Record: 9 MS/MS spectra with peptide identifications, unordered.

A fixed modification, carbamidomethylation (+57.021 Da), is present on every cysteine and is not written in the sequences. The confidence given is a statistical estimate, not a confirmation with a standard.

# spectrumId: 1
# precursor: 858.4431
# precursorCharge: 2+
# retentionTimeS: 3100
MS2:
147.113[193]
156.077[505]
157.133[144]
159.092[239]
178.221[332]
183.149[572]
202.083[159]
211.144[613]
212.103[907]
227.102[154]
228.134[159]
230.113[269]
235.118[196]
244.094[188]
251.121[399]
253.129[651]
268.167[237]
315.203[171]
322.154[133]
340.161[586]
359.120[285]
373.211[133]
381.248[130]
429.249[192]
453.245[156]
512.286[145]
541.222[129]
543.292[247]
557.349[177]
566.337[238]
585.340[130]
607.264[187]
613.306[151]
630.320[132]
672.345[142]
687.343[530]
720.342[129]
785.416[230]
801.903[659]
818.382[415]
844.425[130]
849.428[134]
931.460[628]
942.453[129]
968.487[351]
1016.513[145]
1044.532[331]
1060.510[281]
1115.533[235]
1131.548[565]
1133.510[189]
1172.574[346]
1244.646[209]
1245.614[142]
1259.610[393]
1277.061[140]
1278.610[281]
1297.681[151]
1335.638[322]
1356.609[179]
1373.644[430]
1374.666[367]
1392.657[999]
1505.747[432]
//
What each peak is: 147.113 y1 | 429.249 y4 | 543.292 y5 | 630.320 y6 | 687.343 y7 | 818.382 y8 | 931.460 y9 | 1060.510 y10 | 1131.548 y11 | 1278.610 y12 | 1335.638 y13 | 1392.657 y14 | 1505.747 y15 | 801.903 y16^2 | 211.144 b2 | 381.248 b4 | 585.340 b6 | 785.416 b8 | 183.149 a2 | 557.349 a6 | 202.083 internal SN | 228.134 internal LGG | 268.167 internal PLG
Proposed sequence: LPLGGFAELMGSNGPQK
Probability correct: 99%
Alternative assignments: none
Modifications: none | Molecular formula: C76H122N20O23S | Calculated mass: 1714.8712 Da | Taxon: Homo sapiens

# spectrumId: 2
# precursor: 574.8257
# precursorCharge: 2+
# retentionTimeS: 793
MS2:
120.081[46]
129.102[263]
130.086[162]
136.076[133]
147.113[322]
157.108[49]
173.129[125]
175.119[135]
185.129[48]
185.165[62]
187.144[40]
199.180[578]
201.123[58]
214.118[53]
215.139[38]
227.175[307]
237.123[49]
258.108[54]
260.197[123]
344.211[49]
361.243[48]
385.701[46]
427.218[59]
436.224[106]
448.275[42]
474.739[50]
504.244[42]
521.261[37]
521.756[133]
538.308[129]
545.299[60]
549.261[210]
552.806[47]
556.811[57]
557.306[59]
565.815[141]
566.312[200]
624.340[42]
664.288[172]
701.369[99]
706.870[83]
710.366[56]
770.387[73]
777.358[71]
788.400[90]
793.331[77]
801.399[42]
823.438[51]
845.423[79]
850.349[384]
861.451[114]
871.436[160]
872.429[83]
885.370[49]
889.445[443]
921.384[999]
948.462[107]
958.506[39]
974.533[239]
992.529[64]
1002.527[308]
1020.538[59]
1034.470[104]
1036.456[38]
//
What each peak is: 147.113 y1 | 260.197 y2 | 361.243 y3 | 448.275 y4 | 992.529 y9 | 538.308 b5 | 701.369 b6 | 788.400 b7 | 889.445 b8 | 1002.527 b9 | 129.102 y1-H2O | 130.086 y1-NH3 | 974.533 y9-H2O | 770.387 b7-H2O | 385.701 b7-H2O^2 | 871.436 b8-H2O | 872.429 b8-NH3 | 436.224 b8-H2O^2 | 861.451 a8 | 565.815 p-H2O^2 | 566.312 p-NH3^2 | 136.076 Imm-Y
Proposed sequence: RPGNIYSTLK
Probability correct: 99%
Alternative assignments: none
Modifications: none | Molecular formula: C51H85N15O15 | Calculated mass: 1147.6350 Da | Taxon: Homo sapiens

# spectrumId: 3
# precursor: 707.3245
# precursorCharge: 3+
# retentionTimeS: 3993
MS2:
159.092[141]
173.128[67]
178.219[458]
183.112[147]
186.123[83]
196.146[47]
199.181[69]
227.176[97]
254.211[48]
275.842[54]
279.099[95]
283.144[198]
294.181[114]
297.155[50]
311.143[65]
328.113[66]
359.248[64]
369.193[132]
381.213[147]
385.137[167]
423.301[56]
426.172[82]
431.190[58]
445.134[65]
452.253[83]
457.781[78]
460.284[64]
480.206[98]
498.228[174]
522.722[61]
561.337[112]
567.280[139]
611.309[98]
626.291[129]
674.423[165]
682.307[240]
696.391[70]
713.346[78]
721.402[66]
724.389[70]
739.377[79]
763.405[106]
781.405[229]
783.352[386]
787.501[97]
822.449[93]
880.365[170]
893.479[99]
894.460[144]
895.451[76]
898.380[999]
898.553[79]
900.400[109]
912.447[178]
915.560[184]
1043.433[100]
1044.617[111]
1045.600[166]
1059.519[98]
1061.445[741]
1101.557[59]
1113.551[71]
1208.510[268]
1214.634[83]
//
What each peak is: 294.181 y2 | 381.213 y3 | 452.253 y4 | 567.280 y5 | 682.307 y6 | 783.352 y7 | 898.380 y8 | 1061.445 y9 | 1208.510 y10 | 385.137 b4 | 498.228 b5 | 611.309 b6 | 724.389 b7 | 781.405 b8 | 912.447 b9 | 1059.519 b10 | 880.365 y8-H2O | 1043.433 y9-H2O | 480.206 b5-H2O | 763.405 b8-H2O | 696.391 a7 | 199.181 internal IL-CO | 227.176 internal IL | 279.099 internal YD | 328.113 internal PDD
Proposed sequence: GPDDILLGMFYDTDDASFK
Probability correct: 99%
Alternative assignments: none
Modifications: none | Molecular formula: C95H138N20O33S | Calculated mass: 2118.9456 Da

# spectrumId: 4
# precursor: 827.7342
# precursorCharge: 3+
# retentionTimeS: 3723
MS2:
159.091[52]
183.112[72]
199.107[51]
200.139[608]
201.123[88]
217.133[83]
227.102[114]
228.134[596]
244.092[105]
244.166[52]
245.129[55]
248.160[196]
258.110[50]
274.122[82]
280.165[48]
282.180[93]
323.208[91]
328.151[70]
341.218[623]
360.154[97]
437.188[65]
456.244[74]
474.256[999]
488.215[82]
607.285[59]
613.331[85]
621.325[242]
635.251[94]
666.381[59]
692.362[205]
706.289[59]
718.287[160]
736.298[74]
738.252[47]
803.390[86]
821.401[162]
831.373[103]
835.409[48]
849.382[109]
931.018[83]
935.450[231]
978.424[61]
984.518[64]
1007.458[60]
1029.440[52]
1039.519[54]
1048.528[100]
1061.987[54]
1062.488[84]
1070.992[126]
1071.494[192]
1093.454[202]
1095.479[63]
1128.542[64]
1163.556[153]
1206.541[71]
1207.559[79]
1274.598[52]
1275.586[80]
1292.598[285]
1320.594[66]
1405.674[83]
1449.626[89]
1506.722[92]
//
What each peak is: 248.160 y2 | 474.256 y4 | 621.325 y5 | 692.362 y6 | 821.401 y7 | 935.450 y8 | 1048.528 y9 | 1163.556 y10 | 1292.598 y11 | 1405.674 y12 | 1506.722 y13 | 1070.992 y18^2 | 228.134 b2 | 341.218 b3 | 456.244 y4-H2O | 803.390 y7-H2O | 1274.598 y11-H2O | 1275.586 y11-NH3 | 1061.987 y18-H2O^2 | 1062.488 y18-NH3^2 | 323.208 b3-H2O | 200.139 a2 | 199.107 internal PE-CO | 217.133 internal PF-CO | 227.102 internal PE | 244.092 internal DQ | 245.129 internal PF | 328.151 internal PET | 360.154 internal PFD | 488.215 internal PFDQ | 635.251 internal PFDQM(+15.99) | 736.298 internal PFDQM(+15.99)T | 1071.494 y18^2+i
Proposed sequence: NLIPFDQM(+15.99)TIEDLNEAFPETK
Probability correct: 99%
Alternative assignments: none
Modifications: oxidation on M8 | Molecular formula: C110H169N25O38S | Calculated mass: 2480.1781 Da | Taxon: Homo sapiens

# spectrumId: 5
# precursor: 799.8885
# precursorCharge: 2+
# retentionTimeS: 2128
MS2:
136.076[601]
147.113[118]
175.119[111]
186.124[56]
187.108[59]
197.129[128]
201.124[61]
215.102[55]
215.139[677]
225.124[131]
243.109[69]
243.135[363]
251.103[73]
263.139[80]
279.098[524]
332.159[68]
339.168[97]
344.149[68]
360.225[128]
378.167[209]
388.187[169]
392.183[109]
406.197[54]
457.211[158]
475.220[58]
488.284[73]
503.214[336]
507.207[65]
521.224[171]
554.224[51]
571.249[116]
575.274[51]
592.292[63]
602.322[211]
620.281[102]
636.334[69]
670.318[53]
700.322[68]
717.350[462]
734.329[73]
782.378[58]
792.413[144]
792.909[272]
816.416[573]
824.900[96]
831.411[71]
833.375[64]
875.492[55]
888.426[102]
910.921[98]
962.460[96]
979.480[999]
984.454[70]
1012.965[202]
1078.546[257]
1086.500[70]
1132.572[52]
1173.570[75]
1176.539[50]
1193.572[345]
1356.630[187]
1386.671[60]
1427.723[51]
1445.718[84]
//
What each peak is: 147.113 y1 | 360.225 y3 | 488.284 y4 | 602.322 y5 | 717.350 y6 | 816.416 y7 | 979.480 y8 | 1078.546 y9 | 1193.572 y10 | 1356.630 y11 | 243.135 b2 | 406.197 b3 | 521.224 b4 | 620.281 b5 | 700.322 y6-NH3 | 962.460 y8-NH3 | 1176.539 y10-NH3 | 670.318 y11-NH3^2 | 225.124 b2-H2O | 388.187 b3-H2O | 503.214 b4-H2O | 215.139 a2 | 592.292 a5 | 187.108 internal DV-CO | 215.102 internal DV | 243.109 internal NQ | 251.103 internal YD-CO | 263.139 internal VY | 279.098 internal YD | 378.167 internal YDV | 392.183 internal LYD | 136.076 Imm-Y
Proposed sequence: ELYDVYVDNQNVK
Probability correct: 99%
Alternative assignments: none
Modifications: none | Molecular formula: C71H107N17O25 | Calculated mass: 1597.7624 Da | Taxon: Homo sapiens

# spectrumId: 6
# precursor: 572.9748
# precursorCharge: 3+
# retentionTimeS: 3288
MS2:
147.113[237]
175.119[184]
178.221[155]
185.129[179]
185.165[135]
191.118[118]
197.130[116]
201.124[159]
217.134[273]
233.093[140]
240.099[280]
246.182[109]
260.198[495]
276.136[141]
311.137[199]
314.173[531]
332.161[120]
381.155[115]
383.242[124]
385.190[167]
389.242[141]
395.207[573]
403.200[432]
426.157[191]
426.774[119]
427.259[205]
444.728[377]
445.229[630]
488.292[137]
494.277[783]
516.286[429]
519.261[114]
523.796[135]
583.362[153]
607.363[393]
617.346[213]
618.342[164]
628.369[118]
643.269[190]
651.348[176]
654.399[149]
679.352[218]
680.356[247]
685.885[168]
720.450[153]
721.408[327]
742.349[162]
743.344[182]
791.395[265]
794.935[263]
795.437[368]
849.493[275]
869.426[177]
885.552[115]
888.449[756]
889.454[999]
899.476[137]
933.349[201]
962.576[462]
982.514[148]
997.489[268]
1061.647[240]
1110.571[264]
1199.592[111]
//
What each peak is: 175.119 y1 | 395.207 y3 | 494.277 y4 | 607.363 y5 | 720.450 y6 | 849.493 y7 | 962.576 y8 | 1061.647 y9 | 628.369 y11^2 | 685.885 y12^2 | 721.408 y13^2 | 794.935 y14^2 | 276.136 b3 | 997.489 b10 | 1110.571 b11 | 381.155 internal ADGH | 795.437 y14^2+i
Proposed sequence: GAFADGHVLELLVGYR
Probability correct: 99%
Alternative assignments: none
Modifications: none | Molecular formula: C79H121N21O22 | Calculated mass: 1715.8995 Da | Taxon: Homo sapiens

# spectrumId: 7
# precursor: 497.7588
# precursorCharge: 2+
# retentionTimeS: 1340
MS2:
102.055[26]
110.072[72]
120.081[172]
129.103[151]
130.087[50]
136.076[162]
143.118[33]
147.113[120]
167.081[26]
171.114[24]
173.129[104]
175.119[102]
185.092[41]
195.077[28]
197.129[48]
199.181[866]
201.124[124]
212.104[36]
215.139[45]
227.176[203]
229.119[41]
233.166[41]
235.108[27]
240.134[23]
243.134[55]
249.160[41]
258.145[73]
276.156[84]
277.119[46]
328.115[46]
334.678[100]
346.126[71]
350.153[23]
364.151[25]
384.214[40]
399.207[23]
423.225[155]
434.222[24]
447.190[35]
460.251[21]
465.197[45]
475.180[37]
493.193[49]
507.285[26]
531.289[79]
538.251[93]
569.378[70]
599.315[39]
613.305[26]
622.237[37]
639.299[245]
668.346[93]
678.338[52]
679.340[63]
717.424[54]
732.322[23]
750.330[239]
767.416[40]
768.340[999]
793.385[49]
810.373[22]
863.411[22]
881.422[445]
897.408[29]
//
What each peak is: 147.113 y1 | 276.156 y2 | 423.225 y3 | 538.251 y4 | 639.299 y5 | 768.340 y6 | 881.422 y7 | 227.176 b2 | 129.103 y1-H2O | 130.087 y1-NH3 | 258.145 y2-H2O | 750.330 y6-H2O | 863.411 y7-H2O | 199.181 a2 | 215.139 internal IE-CO | 243.134 internal IE | 277.119 internal FE | 328.115 internal ETD-H2O | 346.126 internal ETD | 364.151 internal TDF | 493.193 internal ETDF | 102.055 Imm-E | 120.081 Imm-F
Proposed sequence: IIETDFEK
Probability correct: 99%
Alternative assignments: none
Modifications: none | Molecular formula: C45H71N9O16 | Calculated mass: 993.5019 Da | Taxon: Homo sapiens

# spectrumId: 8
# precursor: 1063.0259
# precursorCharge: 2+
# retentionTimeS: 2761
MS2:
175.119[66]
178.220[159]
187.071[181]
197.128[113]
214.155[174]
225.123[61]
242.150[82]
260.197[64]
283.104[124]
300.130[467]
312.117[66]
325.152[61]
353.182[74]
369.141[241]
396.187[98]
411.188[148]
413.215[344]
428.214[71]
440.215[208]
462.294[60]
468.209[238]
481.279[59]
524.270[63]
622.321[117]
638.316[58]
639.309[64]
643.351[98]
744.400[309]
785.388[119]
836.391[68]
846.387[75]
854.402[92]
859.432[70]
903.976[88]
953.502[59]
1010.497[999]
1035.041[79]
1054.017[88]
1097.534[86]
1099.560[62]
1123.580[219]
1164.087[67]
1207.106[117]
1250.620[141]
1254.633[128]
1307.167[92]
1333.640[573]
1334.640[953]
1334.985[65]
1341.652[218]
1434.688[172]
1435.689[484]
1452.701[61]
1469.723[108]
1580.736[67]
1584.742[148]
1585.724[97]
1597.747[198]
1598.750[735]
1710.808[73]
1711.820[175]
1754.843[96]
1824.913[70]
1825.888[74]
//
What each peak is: 260.197 y2 | 462.294 y4 | 622.321 y5 | 785.388 y6 | 1010.497 y8 | 1123.580 y9 | 1254.633 y10 | 1341.652 y11 | 1469.723 y12 | 1584.742 y13 | 1754.843 y15 | 242.150 b2 | 428.214 b4 | 225.123 b2-NH3 | 353.182 b3-H2O | 411.188 b4-NH3 | 524.270 b5-NH3 | 638.316 b6-H2O | 1097.534 b10-H2O | 214.155 a2 | 1054.017 p-H2O^2
Proposed sequence: QIEGLDQSMLPQYCTTIK
Probability correct: 90%
Alternative assignments: none
Modifications: only the fixed ones | Molecular formula: C91H149N23O31S2 | Calculated mass: 2124.0231 Da | Taxon: Homo sapiens

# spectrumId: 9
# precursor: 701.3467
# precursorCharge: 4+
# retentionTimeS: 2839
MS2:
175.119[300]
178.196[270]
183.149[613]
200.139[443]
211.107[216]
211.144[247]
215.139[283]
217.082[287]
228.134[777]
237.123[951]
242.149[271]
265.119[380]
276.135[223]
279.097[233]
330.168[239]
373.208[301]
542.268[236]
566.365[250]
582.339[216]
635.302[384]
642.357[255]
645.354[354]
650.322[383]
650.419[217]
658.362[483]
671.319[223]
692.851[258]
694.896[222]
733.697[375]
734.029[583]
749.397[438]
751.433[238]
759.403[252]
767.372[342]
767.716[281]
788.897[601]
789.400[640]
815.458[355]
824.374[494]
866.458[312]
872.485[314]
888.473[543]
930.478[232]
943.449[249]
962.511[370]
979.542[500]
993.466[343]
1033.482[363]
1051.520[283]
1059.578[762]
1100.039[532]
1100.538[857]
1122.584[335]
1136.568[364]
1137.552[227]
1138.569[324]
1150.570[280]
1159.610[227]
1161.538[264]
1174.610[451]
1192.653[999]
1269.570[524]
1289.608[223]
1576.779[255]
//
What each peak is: 175.119 y1 | 542.268 y4 | 671.319 y5 | 1269.570 y11 | 635.302 y11^2 | 1576.779 y14 | 788.897 y14^2 | 1051.520 y19^2 | 1100.039 y20^2 | 733.697 y20^3 | 1150.570 y21^2 | 767.372 y21^3 | 228.134 b2 | 211.107 b2-NH3 | 200.139 a2 | 734.029 y20^3+i | 789.400 y14^2+i | 1100.538 y20^2+i
Proposed sequence: INFQTPGMLSHPPIPIADMAEHTER
Probability correct: 90%
Alternative assignments: none
Modifications: none | Molecular formula: C123H192N34O37S2 | Calculated mass: 2801.3629 Da | Taxon: Homo sapiens

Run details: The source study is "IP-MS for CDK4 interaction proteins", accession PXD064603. The origin of the sample is Homo sapiens. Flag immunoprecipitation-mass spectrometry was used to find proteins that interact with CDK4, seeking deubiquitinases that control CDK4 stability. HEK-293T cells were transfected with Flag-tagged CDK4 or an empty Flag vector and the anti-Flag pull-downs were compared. Protease: trypsin. Fragmentation by HCD; spectra measured on Orbitrap Fusion Lumos.